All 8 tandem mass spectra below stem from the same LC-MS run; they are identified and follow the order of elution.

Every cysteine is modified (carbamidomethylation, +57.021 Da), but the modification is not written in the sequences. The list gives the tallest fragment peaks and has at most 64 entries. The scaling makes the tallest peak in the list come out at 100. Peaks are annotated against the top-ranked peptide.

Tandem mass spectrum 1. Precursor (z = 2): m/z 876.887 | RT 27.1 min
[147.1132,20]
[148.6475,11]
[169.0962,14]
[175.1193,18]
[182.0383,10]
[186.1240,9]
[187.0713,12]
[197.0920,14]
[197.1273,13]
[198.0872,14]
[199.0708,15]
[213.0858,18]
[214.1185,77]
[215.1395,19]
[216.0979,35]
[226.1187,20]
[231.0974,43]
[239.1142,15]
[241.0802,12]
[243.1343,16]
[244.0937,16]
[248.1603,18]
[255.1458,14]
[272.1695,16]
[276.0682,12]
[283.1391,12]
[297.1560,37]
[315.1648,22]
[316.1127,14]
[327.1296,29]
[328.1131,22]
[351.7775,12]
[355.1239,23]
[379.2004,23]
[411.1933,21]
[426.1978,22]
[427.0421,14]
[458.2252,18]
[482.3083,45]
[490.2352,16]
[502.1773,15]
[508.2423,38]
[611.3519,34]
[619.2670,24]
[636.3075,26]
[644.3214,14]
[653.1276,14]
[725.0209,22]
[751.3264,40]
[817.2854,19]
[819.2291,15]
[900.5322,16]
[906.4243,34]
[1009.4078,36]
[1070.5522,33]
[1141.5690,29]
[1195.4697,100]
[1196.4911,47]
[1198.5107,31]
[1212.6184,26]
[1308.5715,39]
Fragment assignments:
y10: 1195.4697
b2: 214.1185
y6: 751.3264
y11: 1308.5715
y4: 508.2423
b3-18: 297.1560
y8: 1009.4078
y5: 636.3075
y5-17: 619.2670
y3: 379.2004
b4-18: 426.1978
b3: 315.1648
y1: 147.1132
internal-NTEL: 458.2252
y2: 248.1603
y4-18: 490.2352
internal-EEDQ: 502.1773
internal-GEE: 316.1127
b2-17: 197.0920
a2: 186.1240
Proposed peptides:
* VNTELGEEEDQEMTK via the M+1 peak: 0.99

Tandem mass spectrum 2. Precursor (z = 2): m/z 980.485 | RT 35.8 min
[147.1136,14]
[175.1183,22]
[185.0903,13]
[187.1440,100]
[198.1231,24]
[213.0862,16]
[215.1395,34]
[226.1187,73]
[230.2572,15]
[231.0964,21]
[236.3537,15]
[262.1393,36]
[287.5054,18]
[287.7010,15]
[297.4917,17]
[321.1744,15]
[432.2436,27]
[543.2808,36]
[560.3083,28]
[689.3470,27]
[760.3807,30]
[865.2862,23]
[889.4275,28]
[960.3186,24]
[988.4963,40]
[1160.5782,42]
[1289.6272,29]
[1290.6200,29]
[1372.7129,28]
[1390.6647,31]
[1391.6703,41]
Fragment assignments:
a2: 187.1440
internal-PQ: 226.1187
y11: 1160.5782
y13 isotope: 1391.6703
y9: 988.4963
y2: 262.1393
y5-17: 543.2808
b2: 215.1395
y13: 1390.6647
y7: 760.3807
y12 isotope: 1290.6200
y12: 1289.6272
y8: 889.4275
y5: 560.3083
y4: 432.2436
y6: 689.3470
internal-PQ-28: 198.1231
internal-TE: 231.0964
internal-TE-18: 213.0862
y1: 147.1136
Proposed peptides:
* TIEPQTETAVEAEQGIDK via the M+1 peak: 0.99

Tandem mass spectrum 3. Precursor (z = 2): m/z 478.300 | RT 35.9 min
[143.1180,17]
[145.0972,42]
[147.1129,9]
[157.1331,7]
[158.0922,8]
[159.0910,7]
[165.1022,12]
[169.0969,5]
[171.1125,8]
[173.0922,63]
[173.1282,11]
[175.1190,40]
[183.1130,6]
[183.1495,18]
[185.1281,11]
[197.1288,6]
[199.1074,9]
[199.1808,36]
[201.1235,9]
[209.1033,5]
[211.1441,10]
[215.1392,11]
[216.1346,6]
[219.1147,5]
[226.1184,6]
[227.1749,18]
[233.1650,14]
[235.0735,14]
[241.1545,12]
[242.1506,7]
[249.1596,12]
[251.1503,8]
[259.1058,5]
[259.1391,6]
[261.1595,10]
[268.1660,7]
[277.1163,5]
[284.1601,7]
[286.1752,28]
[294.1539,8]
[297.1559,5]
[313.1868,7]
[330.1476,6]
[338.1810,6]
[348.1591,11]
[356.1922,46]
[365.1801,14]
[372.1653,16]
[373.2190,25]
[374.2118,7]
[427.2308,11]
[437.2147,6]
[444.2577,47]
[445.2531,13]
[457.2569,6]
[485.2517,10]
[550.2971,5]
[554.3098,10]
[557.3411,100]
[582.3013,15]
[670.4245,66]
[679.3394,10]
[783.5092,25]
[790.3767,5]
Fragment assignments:
y5: 557.3411
y6: 670.4245
b2: 173.0922
y4: 444.2577
y3-17: 356.1922
a2: 145.0972
y1: 175.1190
internal-LI-28: 199.1808
b3: 286.1752
y3: 373.2190
y7: 783.5092
internal-LI: 227.1749
internal-AL: 185.1281
y4-17: 427.2308
internal-PT: 199.1074
y1-17: 158.0922
internal-PT-28: 171.1125
b3-18: 268.1660
internal-AL-28: 157.1331
y2-17: 259.1391
internal-AP: 169.0969
Proposed peptides:
* TALILAPTR: 0.99

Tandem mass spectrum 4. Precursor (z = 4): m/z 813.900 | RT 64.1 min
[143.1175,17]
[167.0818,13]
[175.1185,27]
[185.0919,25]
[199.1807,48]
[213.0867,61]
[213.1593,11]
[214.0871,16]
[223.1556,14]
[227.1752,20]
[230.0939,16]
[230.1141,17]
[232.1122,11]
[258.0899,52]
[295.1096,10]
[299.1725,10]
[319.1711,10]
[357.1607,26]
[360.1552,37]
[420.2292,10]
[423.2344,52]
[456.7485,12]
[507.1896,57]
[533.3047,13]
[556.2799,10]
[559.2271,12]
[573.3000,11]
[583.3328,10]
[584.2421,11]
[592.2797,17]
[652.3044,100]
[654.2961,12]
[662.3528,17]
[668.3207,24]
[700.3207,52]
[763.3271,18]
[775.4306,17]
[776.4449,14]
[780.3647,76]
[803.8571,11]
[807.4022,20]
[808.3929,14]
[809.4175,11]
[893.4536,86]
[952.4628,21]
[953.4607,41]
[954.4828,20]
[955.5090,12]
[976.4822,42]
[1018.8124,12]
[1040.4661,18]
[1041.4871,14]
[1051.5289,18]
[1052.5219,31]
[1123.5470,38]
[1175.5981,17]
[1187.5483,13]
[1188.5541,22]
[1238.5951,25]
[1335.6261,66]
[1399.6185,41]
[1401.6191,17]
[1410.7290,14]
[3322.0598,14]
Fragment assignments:
b24^2: 1238.5951
b21-17^2: 1040.4661
y6: 775.4306
y5: 662.3528
y22^2: 1175.5981
y13: 1410.7290
y4: 533.3047
y7^2: 456.7485
b6-18: 654.2961
b5: 559.2271
y3: 420.2292
Proposed peptides:
* SDPCVLTQTSESGEHIVAGAGELHLEICLK via the M+2 peak: 0.90

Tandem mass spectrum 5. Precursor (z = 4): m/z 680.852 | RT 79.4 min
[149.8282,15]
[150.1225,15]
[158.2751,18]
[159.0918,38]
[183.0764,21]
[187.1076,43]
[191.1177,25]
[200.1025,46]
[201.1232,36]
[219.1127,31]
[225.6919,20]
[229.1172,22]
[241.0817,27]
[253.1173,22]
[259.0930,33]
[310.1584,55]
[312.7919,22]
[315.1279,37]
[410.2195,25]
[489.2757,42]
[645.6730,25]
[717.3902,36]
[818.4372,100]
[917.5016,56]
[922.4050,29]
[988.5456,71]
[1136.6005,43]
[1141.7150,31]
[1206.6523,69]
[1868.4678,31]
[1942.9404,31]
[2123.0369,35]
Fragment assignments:
y7: 818.4372
y9: 988.5456
y11: 1206.6523
y8: 917.5016
b2: 200.1025
y4: 489.2757
b3: 315.1279
internal-VT: 201.1232
y6: 717.3902
internal-EE: 259.0930
internal-AF: 219.1127
internal-EE-18: 241.0817
internal-AF-28: 191.1177
internal-DI: 229.1172
b2-17: 183.0764
Proposed peptides:
* AQDIKEILDEEEVAFAVTLDRGEK via the M+2 peak: 0.90

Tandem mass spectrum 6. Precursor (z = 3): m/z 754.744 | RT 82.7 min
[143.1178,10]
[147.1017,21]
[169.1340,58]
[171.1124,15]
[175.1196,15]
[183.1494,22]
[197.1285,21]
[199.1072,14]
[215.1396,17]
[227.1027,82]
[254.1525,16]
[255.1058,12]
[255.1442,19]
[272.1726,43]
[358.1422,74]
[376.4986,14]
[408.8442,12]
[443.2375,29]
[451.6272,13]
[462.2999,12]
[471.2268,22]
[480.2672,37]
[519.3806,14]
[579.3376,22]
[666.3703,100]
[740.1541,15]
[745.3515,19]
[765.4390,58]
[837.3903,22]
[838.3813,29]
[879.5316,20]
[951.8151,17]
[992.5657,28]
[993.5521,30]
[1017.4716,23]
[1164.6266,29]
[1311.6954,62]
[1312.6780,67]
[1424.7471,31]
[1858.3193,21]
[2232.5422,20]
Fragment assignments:
y6: 666.3703
internal-PEM: 358.1422
y12: 1311.6954
y7: 765.4390
y2: 272.1726
y4: 480.2672
y9: 992.5657
y5: 579.3376
internal-PEMI: 471.2268
y2-17: 255.1442
y1: 175.1196
b2: 171.1124
a2: 143.1178
Proposed peptides:
* LGIPVPEMIFGDNLVSVAHPR via the M+1 peak: 0.99

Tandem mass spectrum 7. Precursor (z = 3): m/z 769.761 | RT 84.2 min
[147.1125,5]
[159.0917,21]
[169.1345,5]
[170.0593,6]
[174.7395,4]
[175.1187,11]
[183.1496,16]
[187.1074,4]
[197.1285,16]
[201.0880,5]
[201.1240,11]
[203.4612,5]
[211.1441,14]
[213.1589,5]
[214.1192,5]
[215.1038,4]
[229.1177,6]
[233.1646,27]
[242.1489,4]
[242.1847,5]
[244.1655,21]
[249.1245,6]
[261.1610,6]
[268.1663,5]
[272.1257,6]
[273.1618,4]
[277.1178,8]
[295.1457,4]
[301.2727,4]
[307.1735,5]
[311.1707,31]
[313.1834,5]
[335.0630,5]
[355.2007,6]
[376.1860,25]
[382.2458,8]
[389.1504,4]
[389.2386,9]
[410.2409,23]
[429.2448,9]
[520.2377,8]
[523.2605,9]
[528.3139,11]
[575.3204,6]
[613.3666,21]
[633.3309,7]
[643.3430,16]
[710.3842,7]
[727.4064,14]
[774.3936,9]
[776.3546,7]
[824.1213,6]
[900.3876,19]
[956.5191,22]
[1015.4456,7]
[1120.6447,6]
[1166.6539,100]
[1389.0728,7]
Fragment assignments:
y10: 1166.6539
internal-PVN: 311.1707
internal-PVNV: 410.2409
y8: 956.5191
y5: 613.3666
y6: 727.4064
y1: 175.1187
b5: 520.2377
y6-17: 710.3842
b6: 633.3309
y10-17^2: 575.3204
y6-18^2: 355.2007
Proposed peptides:
* LGFDSIPVNVVPITQNPVIER: 0.90

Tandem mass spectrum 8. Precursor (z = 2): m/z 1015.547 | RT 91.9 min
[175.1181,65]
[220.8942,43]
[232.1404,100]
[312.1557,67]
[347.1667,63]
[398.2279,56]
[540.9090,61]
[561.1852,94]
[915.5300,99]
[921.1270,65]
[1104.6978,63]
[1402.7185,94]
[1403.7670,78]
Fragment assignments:
y2: 232.1404
y9: 915.5300
y14: 1402.7185
b3-18: 312.1557
y1: 175.1181
y3: 347.1667
Proposed peptides:
* IESLIASAEAEGATILLDGR via the M+1 peak: 0.90

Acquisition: Taxon: Madurella mycetomatis. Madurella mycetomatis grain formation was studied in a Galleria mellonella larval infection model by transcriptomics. Digest: trypsin. The spectra come from Q Exactive, and fragmentation was by HCD.